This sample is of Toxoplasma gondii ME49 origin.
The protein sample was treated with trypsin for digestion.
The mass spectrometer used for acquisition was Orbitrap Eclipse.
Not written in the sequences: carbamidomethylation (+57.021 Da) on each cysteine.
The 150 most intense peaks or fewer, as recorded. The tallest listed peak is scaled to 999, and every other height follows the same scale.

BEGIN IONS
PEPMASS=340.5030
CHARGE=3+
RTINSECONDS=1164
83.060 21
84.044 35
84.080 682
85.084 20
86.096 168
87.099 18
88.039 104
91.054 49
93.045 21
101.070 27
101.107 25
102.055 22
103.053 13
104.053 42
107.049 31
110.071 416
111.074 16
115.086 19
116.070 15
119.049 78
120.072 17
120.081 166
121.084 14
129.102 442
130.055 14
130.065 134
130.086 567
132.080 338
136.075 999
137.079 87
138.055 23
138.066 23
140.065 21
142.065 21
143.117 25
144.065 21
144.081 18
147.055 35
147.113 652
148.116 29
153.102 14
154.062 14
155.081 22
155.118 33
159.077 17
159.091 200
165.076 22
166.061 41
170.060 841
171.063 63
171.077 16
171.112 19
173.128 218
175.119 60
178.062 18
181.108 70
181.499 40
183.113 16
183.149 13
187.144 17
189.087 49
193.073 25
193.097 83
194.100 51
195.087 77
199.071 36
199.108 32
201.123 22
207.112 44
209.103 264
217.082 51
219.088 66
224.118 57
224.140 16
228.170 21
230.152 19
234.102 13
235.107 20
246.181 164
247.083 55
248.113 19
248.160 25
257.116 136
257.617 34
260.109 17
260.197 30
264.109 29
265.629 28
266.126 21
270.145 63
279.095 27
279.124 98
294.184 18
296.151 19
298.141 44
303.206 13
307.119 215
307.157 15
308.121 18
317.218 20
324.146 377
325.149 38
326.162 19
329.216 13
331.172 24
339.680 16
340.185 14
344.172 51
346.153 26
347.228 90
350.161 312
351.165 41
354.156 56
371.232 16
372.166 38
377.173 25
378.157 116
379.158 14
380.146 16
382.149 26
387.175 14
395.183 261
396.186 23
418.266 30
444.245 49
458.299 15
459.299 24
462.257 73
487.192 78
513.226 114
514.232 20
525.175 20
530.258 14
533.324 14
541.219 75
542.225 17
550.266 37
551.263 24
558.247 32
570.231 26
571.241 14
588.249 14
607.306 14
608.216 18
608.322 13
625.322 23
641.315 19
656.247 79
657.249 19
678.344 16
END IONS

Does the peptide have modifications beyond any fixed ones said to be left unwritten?
No, none.

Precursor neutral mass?
A neutral mass of 1018.487 Da follows from (m/z − 1.00728) × 3.

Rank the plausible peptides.
WHAYDTVK
P(correct): 0.99

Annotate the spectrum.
[(136.075, "imm(Y)"), (84.080, "imm(K-NH3)"), (147.113, "y1"), (130.086, "y1-NH3"), (129.102, "y1-H2O"), (110.071, "imm(H)"), (324.146, "b2"), (395.183, "b3"), (159.091, "imm(W)"), (246.181, "y2"), (88.039, "imm(D)"), (347.228, "y3"), (137.079, "imm(Y) isotope"), (487.192, "internal HAYD"), (462.257, "y4"), (444.245, "y4-H2O"), (372.166, "internal HAY"), (325.149, "b2 isotope"), (558.247, "b4"), (148.116, "y1 isotope"), (101.107, "imm(K)"), (377.173, "b3-H2O"), (396.186, "b3 isotope"), (625.322, "y5"), (228.170, "y2-H2O"), (85.084, "imm(K-NH3) isotope"), (296.151, "a2"), (111.074, "imm(H) isotope"), (380.146, "internal YDT"), (678.344, "y6-H2O"), (607.306, "y5-H2O"), (329.216, "y3-H2O")]

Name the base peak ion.
The ion observed at m/z 136.075 is imm(Y). It represents the immonium ion of tyrosine.

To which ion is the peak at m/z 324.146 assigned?
The ion at m/z 324.146 is b2, corresponding to the first 2 residues (WH), charge 1+.

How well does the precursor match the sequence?
Error -0.1 ppm vs. calculated m/z 340.5030.

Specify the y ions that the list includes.
y1, y2, y3, y4 and y5.